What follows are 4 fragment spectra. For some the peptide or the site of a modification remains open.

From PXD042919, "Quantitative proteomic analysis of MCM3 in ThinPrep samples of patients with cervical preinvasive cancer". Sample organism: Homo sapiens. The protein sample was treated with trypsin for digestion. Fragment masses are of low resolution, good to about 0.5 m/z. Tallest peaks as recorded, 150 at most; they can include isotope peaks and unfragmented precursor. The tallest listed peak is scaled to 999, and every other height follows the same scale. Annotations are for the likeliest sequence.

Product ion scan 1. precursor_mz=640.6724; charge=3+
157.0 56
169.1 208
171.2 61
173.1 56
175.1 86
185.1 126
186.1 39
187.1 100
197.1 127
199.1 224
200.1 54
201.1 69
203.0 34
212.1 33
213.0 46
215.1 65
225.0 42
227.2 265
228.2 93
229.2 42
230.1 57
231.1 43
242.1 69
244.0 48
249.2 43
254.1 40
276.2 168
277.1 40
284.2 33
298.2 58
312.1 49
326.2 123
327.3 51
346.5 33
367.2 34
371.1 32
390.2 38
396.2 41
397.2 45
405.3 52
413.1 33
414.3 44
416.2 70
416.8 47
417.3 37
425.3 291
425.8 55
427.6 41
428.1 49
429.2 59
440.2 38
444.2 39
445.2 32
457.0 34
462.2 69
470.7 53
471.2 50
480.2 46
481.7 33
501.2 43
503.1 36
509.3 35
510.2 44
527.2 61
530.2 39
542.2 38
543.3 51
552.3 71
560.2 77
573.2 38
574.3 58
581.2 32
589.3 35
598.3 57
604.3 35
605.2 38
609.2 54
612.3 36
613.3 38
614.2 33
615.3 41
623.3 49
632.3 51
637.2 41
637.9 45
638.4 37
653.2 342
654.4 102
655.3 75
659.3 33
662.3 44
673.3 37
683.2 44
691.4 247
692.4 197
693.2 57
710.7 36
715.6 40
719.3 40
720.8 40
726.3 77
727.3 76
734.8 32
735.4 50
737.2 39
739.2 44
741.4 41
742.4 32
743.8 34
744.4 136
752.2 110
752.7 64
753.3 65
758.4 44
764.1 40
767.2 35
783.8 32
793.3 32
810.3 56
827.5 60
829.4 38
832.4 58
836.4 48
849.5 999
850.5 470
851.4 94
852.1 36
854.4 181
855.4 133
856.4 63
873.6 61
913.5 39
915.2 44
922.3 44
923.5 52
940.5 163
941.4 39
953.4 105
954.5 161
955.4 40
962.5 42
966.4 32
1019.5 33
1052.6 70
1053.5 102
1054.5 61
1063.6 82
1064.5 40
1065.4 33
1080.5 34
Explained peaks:
y1 +R: 175.1
y3 +E[Methyl]S: 405.3
y4 +F: 552.3
y5 +T: 653.2
y6 +V: 752.2
y7 +P: 849.5
y7^2+: 425.3
y8 +I: 962.5
y9 +T: 1063.6
b2 +LA: 185.1
b4 +TQ: 414.3
b5 +S: 501.2
b6 +N: 615.3
b7 +E: 744.4
b9-H2O: 940.5
b10-H2O: 1053.5
y5 isotope: 654.4
y7 isotope: 850.5
b9-H2O isotope: 941.4
b10-H2O isotope: 1054.5
y9 isotope: 1064.5
Rank 1: LATQSNEITIPVTFE[Methyl]SR - low; alternatively LATQSNEITIPVTFESR[Methyl] - very low

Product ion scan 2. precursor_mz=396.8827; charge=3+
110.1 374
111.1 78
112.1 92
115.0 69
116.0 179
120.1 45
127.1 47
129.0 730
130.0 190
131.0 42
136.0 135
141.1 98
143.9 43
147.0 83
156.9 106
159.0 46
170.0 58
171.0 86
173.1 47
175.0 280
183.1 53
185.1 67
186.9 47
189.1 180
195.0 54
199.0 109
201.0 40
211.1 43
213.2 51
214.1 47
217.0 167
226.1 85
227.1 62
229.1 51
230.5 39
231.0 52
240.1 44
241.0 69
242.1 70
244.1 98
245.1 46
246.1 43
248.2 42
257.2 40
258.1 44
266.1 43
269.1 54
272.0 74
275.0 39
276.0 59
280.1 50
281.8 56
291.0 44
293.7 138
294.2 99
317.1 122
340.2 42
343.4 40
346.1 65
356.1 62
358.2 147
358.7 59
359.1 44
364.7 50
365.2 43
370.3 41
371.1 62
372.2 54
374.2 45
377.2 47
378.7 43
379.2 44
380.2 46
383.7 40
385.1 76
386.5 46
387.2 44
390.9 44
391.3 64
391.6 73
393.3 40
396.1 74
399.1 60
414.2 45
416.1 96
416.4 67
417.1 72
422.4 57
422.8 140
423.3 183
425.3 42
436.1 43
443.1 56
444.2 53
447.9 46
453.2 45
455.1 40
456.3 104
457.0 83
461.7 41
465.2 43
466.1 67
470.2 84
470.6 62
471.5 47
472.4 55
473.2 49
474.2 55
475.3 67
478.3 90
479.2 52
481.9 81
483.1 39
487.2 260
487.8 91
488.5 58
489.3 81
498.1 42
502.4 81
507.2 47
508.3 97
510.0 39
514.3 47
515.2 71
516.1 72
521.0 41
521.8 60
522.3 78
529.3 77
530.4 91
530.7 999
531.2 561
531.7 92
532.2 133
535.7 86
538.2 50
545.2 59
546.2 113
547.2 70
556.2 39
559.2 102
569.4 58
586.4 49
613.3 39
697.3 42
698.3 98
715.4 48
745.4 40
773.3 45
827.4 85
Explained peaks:
y1 +R: 175.0
y3 +AR[Methyl]: 416.1
y6 +EVA: 715.4
y6^2+: 358.2
y9^2+ +SEE: 530.7
b4: 474.2
b7 +EVA: 773.3
a3: 317.1
y7^2+ or b8^2+: 422.8
y4 or y8^2+: 487.2
Rank 1: KSEEEVAAR[Methyl]R - medium; alternatively KSEEEVAARR[Methyl] - very low

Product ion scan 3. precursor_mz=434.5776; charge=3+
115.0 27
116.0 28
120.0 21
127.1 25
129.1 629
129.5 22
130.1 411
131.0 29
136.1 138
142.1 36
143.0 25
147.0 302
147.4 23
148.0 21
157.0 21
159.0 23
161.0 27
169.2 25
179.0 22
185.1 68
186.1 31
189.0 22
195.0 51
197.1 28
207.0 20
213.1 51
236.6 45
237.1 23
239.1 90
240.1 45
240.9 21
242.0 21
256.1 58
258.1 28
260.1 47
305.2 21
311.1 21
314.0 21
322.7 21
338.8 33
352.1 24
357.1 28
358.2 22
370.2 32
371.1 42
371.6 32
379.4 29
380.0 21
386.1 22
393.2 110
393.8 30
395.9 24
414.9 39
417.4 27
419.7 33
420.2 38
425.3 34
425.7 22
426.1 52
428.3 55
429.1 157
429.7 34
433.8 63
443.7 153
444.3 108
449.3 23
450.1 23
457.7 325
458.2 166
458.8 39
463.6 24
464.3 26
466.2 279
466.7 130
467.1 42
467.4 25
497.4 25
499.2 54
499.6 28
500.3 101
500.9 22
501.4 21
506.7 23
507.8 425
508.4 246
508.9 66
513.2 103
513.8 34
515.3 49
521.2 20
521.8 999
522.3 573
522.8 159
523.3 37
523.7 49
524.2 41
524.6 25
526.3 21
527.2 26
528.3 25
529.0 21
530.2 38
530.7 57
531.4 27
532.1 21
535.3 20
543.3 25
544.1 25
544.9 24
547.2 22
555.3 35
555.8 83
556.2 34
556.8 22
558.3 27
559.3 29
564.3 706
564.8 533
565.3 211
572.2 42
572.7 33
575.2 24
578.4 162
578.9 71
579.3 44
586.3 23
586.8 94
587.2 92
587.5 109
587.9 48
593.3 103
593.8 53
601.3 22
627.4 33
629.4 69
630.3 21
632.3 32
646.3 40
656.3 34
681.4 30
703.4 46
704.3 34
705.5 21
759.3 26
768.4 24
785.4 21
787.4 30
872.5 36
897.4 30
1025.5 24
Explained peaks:
y1 +K: 147.0
b2 +VR: 256.1
b4 +TE[Methyl]: 500.3
b5 +E: 629.4
b7^2+ +RE: 457.7
b8^2+ +Q: 521.8
b9^2+ +I: 578.4
b2-NH3: 239.1
b8-NH3^2+ or b8-H2O^2+: 513.2
b5 isotope: 630.3
Rank 1: VRTE[Methyl]EREQIK - low; alternatively VRTEE[Methyl]REQIK - very low

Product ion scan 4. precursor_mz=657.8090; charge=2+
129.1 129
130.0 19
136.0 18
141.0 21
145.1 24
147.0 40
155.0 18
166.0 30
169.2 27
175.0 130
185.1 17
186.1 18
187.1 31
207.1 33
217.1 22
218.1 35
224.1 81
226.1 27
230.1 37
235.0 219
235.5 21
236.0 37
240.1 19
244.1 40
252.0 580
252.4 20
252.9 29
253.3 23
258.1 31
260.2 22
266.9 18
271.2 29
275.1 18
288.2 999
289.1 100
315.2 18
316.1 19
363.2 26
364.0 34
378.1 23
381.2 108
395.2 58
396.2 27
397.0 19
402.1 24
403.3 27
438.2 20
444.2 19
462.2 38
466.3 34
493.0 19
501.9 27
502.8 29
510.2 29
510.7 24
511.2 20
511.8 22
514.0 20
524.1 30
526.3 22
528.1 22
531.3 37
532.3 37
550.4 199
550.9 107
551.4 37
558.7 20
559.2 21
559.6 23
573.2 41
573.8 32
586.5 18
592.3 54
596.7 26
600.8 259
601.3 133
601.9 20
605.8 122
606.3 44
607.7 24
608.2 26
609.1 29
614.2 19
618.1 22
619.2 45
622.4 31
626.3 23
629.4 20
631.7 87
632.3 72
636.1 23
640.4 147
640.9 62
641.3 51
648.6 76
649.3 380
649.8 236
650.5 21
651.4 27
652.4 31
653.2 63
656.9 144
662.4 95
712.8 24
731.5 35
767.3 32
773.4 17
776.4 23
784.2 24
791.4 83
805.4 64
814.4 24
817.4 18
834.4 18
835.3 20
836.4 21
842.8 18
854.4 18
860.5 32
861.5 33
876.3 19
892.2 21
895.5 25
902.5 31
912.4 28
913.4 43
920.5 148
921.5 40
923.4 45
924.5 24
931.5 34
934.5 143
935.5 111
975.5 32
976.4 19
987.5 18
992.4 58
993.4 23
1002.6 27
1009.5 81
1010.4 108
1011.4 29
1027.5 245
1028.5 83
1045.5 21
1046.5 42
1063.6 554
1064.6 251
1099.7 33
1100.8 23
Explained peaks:
y1 +R: 175.0
y2 +L: 288.2
y3 +D: 403.3
y4 +K: 531.3
y5 +M: 662.4
y6 +E: 791.4
y7 +E[Methyl]: 934.5
y8 +E: 1063.6
y9^2+ +H: 600.8
b2 +NH: 252.0
b3 +E: 381.2
b5 +E[Methyl]E: 653.2
b7 +MK: 912.4
b8 +D: 1027.5
y2-NH3: 271.2
y8-H2O: 1045.5
y8-NH3: 1046.5
b2-NH3: 235.0
b3-H2O: 363.2
b6-NH3: 767.3
b7-NH3: 895.5
b8-H2O: 1009.5
b8-NH3: 1010.4
a2: 224.1
parent-H2O^2+: 649.3
b8-NH3 isotope: 1011.4
b8 isotope: 1028.5
y8 isotope: 1064.6
Rank 1: NHEE[Methyl]EMKDLR - low; alternatively NHEEE[Methyl]MKDLR - very low; alternatively NHE[Methyl]EEMKDLR - very low